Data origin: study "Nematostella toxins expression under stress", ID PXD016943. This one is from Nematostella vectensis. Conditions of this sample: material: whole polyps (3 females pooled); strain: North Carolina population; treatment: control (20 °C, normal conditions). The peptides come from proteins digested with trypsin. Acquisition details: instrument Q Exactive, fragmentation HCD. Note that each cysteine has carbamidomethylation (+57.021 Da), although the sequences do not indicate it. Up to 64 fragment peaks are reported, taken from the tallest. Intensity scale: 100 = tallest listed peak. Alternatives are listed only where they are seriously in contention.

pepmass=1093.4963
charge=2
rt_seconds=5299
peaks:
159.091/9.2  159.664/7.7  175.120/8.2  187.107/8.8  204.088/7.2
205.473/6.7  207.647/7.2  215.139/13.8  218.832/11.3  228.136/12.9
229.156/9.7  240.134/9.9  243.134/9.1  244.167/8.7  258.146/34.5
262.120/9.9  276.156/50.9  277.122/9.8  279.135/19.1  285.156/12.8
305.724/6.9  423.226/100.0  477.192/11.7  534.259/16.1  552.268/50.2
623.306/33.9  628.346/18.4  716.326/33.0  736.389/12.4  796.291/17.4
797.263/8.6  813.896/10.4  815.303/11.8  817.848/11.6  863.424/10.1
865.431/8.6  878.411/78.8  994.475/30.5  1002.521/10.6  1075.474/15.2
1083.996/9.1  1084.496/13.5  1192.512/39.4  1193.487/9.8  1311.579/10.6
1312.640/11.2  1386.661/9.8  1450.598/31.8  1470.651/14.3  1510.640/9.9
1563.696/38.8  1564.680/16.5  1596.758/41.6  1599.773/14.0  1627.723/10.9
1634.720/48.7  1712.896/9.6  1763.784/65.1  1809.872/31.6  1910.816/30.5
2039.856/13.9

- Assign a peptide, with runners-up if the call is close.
  SVEDERPYTDEELAEFEK, 0.99

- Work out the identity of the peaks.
  m/z 187.107: b2
m/z 215.139: internal-EL-CO
m/z 243.134: internal-EL
m/z 258.146: y2-H2O
m/z 276.156: y2
m/z 423.226: y3
m/z 534.259: y4-H2O
m/z 552.268: y4
m/z 623.306: y5
m/z 716.326: b6
m/z 736.389: y6
m/z 813.896: y13(2+)
m/z 817.848: b14(2+)
m/z 865.431: y7
m/z 878.411: y14(2+)
m/z 994.475: y8
m/z 1084.496: precursor-H2O(2+)
m/z 1192.512: b10
m/z 1450.598: b12
m/z 1470.651: y12
m/z 1563.696: b13
m/z 1634.720: b14
m/z 1763.784: b15
m/z 1910.816: b16
m/z 2039.856: b17

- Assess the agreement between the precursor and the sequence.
  theoretical_mz=1093.4922; error=+3.7 ppm.

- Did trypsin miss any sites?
  No.

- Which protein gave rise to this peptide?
  EF-hand domain-containing protein (NEMVEDRAFT_v1g98857, A7RZI2), residues 322 to 339.